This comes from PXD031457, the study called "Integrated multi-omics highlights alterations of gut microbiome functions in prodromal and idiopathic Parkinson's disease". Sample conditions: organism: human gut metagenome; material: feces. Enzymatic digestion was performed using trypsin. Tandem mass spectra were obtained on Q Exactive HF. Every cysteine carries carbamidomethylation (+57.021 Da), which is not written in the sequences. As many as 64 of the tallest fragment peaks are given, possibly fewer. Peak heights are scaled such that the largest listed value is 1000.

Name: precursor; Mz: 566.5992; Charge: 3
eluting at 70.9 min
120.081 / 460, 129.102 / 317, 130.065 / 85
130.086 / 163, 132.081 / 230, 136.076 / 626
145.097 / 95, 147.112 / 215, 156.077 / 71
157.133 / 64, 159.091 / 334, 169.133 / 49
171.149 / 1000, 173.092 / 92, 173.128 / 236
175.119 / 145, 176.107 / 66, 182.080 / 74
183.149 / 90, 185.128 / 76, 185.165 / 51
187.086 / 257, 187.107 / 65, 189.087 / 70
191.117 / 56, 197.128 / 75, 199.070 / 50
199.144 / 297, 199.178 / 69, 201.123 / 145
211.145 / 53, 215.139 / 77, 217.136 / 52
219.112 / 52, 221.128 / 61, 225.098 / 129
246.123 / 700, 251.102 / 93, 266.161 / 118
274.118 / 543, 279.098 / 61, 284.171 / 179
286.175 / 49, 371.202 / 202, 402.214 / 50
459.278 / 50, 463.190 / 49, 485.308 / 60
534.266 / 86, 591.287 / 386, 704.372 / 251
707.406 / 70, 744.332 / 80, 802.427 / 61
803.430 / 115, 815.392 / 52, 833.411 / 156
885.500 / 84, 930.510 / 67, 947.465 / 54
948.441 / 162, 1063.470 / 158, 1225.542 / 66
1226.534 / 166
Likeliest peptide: VVSWYDN[Deamidated]EIGYSHK
Confidence in the match: near certain
Formula: C78H108N18O25
Monoisotopic mass: 1696.7733 Da
Mass error: +1.5 ppm
Intensity explained: 63%
Cleavages seen: 12 of 13
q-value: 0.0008
Precursor neutral mass: 1696.776 Da
Assignments:
- y(1), 147.112
- y(2), 284.171
- y(3), 371.202
- y(4), 534.266
- y(5), 591.287
- y(6), 704.372
- y(7), 833.411
- y(8), 948.441
- y(9), 1063.470
- y(10), 1226.534
- b(2), 199.144
- b(3), 286.175
- y(1)-18, 129.102
- y(1)-17, 130.086
- y(2)-18, 266.161
- a(2), 171.149
- VS internal, 187.107
- SH internal, 225.098
- SW-28 internal, 246.123
- YS internal, 251.102
- SW internal, 274.118
- YD internal, 279.098
- Y immonium, 136.076
- W immonium, 159.091